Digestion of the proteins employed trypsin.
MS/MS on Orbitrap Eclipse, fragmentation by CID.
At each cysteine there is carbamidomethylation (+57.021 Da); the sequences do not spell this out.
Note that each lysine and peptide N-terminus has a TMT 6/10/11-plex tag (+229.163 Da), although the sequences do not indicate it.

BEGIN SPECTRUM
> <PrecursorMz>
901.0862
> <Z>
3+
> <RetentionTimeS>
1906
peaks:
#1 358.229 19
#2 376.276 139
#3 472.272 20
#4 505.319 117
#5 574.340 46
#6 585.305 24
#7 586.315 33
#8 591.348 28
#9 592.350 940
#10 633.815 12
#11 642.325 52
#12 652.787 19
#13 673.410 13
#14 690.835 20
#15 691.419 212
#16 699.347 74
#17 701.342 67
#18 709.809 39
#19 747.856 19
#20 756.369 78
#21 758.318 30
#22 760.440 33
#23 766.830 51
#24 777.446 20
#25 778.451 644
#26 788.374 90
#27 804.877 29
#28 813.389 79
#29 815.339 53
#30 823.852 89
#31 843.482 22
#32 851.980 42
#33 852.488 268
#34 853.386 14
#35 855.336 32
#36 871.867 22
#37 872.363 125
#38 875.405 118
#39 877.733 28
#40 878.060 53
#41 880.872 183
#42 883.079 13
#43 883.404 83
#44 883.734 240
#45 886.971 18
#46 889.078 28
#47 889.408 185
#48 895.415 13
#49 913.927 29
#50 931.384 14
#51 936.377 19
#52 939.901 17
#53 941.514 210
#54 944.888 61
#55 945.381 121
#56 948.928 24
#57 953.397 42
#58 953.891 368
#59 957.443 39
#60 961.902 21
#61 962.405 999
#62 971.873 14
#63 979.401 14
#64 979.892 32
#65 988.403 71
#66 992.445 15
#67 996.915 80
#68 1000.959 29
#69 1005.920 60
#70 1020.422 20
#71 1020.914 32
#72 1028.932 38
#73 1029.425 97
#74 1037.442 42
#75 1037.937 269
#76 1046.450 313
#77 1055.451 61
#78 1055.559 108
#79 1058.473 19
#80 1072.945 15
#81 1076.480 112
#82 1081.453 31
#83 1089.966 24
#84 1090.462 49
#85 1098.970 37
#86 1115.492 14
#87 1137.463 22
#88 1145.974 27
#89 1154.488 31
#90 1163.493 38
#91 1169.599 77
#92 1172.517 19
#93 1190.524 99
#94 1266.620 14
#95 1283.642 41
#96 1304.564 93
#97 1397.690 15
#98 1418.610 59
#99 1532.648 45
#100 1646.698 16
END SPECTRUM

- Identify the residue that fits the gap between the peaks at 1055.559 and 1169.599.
  The gap amounts to 114.040; the matching residue is asparagine (N) at residue mass 114.043.

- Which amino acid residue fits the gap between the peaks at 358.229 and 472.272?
  The gap is 114.043, which matches asparagine (N), residue mass 114.043.

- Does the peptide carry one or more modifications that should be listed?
  Modifications to report: none.

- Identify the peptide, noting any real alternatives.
    QNNDSSSNNNNNNNYSVSEK [99%]

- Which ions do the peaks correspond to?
  376.276: y1, 505.319: y2, 592.350: y3, 691.419: y4, 778.451: y5, 941.514: y6, 1055.559: y7, 1169.599: y8, 585.305: y8(2+), 1283.642: y9, 642.325: y9(2+), 1397.690: y10, 699.347: y10(2+), 756.369: y11(2+), 813.389: y12(2+), 913.927: y14(2+), 957.443: y15(2+), 1000.959: y16(2+), 1058.473: y17(2+), 1115.492: y18(2+), 1172.517: y19(2+), 358.229: b1, 472.272: b2, 586.315: b3, 701.342: b4, 788.374: b5, 875.405: b6, 1076.480: b8, 1190.524: b9, 1304.564: b10, 1418.610: b11, 1532.648: b12, 1646.698: b13, 574.340: y3-H2O, 673.410: y4-H2O, 760.440: y5-H2O, 1266.620: y9-NH3, 633.815: y9-NH3(2+), 690.835: y10-NH3(2+), 747.856: y11-NH3(2+), 804.877: y12-NH3(2+), 948.928: y15-NH3(2+), 992.445: y16-NH3(2+), 895.415: prec-NH3(3+)

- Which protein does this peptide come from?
  RNA helicase (PF3D7_1459000, Q8IKP1), residues 210 to 229.